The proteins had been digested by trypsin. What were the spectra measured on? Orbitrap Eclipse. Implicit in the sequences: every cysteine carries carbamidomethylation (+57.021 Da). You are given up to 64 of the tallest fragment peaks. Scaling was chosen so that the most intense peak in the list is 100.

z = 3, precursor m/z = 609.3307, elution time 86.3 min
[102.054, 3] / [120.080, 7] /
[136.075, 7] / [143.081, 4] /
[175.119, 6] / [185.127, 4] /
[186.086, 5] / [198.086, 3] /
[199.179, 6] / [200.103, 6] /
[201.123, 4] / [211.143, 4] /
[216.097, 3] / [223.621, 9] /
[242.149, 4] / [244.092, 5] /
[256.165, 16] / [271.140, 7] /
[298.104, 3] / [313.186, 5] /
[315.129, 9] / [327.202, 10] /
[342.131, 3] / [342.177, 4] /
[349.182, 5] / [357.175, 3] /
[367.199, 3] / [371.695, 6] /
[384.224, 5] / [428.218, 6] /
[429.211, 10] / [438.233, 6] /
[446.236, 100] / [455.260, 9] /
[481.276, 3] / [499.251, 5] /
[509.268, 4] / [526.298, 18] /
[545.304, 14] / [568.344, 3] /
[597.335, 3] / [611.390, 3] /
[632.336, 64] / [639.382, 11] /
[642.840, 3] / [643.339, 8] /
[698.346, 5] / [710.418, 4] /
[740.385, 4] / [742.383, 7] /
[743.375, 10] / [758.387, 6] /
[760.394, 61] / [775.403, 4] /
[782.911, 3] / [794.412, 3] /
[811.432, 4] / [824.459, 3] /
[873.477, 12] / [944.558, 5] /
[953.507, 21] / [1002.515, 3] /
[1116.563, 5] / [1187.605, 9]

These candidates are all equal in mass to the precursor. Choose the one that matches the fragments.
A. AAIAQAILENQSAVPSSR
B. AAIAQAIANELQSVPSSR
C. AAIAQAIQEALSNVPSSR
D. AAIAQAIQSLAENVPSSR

B; AAIAQAIANELQSVPSSR.

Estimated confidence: confident
Interpreted peaks: imm(E) 102.054, b2 143.081, y1 175.119, internal AI 185.127, internal AN 186.086, internal QS-H2O 198.086, internal AQ 200.103, internal QS 216.097, y4²⁺ 223.621, internal LQ 242.149, internal NE 244.092, b3 256.165, internal AQA 271.140, internal IAQ 313.186, internal ANE 315.129, b4 327.202, y3 349.182, internal NEL 357.175, y7-H2O²⁺ 371.695, internal AIAQ 384.224, y4-NH3 429.211, b5-NH3 438.233, y4 446.236, b5 455.260, b6-NH3 509.268, b6 526.298, y5 545.304, a7 611.390, y6 632.336, b7 639.382, b8 710.418, y7-H2O 742.383, y7 760.394, b9 824.459, y8 873.477, b10 953.507, y9 1002.515, y10 1116.563, y11 1187.605